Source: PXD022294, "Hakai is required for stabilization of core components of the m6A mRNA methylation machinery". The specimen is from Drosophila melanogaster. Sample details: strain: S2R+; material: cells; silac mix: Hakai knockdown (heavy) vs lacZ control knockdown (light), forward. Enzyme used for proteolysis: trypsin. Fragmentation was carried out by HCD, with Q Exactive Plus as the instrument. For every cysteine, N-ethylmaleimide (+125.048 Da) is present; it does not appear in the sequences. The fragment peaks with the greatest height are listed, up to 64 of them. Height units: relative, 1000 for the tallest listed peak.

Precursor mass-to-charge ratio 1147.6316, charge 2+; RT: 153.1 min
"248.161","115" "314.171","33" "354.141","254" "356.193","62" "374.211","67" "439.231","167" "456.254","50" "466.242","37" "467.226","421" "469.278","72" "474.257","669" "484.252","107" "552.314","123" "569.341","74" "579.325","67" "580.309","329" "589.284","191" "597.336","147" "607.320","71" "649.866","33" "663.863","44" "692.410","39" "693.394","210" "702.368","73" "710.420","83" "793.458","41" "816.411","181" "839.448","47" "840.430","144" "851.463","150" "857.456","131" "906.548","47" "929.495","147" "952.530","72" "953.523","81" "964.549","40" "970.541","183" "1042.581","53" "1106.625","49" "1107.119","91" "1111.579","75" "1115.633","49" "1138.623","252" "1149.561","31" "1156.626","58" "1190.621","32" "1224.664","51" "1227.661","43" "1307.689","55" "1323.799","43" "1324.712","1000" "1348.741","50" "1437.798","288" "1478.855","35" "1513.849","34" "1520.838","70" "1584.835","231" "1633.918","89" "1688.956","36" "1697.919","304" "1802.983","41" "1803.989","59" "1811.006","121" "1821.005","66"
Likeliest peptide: QGAGGLILM[Oxidation]LPANILNLDPETK
Certainty: 99%
Formula: C101H172N26O32S; Calculated monoisotopic mass: 2293.2352 Da; Error: +5.9 ppm; Intensity explained: 85%; Bond coverage: 14 of 21; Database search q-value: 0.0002; Precursor neutral mass: 2293.249 Da; Residues the ladder does not order: Q1-L6, P19-E20, T21-K22
Interpreted peaks:
1324.712 → y12
474.257 → y4
467.226 → b6-NH3
580.309 → b7-NH3
1697.919 → y15
1437.798 → y13
354.141 → b5-NH3
1138.623 → b12
1584.835 → y14
693.394 → b8-NH3
589.284 → y5
970.541 → b10
816.411 → y7
929.495 → y8
597.336 → b7
840.430 → b9-NH3
857.456 → b9
1811.006 → y16
248.161 → y2
484.252 → b6
1633.918 → y15-CH4SO
710.420 → b8
953.523 → b10-NH3
569.341 → a7
702.368 → y6
952.530 → b10-H2O
1520.838 → y14-CH4SO
374.211 → ILM[Oxidation] internal
579.325 → b7-H2O
1821.005 → b18
1803.989 → b18-H2O 13C
1156.626 → y10
1307.689 → y12-NH3
1042.581 → y9
1348.741 → b14-NH3
456.254 → a6
1115.633 → parent-CH4SO^2+
906.548 → b10-CH4SO
839.448 → b9-H2O
1227.661 → y11
1802.983 → b18-H2O
793.458 → b9-CH4SO
692.410 → b8-H2O
466.242 → b6-H2O
1688.956 → b17-NH3
1478.855 → b15